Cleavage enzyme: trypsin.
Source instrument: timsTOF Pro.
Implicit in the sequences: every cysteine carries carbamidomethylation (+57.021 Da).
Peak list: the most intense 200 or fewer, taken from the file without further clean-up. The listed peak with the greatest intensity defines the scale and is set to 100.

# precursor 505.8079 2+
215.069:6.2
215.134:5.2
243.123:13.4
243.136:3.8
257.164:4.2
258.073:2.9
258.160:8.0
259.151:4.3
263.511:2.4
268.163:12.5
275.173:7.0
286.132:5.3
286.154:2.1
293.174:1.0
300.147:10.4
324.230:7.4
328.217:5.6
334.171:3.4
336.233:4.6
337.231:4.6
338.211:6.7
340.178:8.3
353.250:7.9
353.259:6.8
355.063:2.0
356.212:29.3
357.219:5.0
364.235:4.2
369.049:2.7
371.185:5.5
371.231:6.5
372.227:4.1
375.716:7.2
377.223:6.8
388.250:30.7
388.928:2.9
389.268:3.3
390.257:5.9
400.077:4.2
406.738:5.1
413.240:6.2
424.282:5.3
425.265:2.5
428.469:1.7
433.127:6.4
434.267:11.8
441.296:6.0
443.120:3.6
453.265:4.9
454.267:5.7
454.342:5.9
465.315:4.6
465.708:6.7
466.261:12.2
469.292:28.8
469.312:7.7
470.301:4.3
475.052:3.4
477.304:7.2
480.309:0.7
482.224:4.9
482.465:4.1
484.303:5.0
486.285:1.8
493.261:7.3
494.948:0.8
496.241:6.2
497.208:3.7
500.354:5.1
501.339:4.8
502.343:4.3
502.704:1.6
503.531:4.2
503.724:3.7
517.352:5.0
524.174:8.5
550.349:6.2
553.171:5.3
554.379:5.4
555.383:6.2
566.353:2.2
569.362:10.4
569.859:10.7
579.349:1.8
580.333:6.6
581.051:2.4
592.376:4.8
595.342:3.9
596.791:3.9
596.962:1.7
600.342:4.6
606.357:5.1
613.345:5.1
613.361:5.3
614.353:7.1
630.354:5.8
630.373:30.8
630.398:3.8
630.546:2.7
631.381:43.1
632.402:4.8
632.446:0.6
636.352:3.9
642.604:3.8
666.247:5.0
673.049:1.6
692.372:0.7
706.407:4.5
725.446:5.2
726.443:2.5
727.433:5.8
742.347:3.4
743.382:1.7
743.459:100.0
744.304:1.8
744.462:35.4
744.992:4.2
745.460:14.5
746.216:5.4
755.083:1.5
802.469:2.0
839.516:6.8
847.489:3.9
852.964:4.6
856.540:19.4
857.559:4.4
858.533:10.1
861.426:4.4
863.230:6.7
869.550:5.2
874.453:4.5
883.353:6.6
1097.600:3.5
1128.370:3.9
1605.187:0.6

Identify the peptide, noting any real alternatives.
GPILEILQK, 0.99

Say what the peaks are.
{"268.16": "b3+", "275.17": "y2+", "356.21": "internal-ILE", "357.22": "internal-ILE iso1", "371.23": "y3-NH3+", "372.23": "y6++", "388.25": "y3+", "453.27": "internal-PILE", "477.30": "y8++", "484.30": "y4-NH3+", "501.34": "y4+", "566.35": "internal-PILEI", "613.36": "y5-NH3+", "630.37": "y5+", "725.45": "y6-H2O+", "726.44": "y6-H2O+ iso1", "743.46": "y6+", "744.46": "y6+ iso1", "745.46": "y6+ iso2", "839.52": "y7-NH3+", "847.49": "b8-NH3+", "856.54": "y7+"}

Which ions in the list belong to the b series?
b3.

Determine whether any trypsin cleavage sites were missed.
Zero missed sites.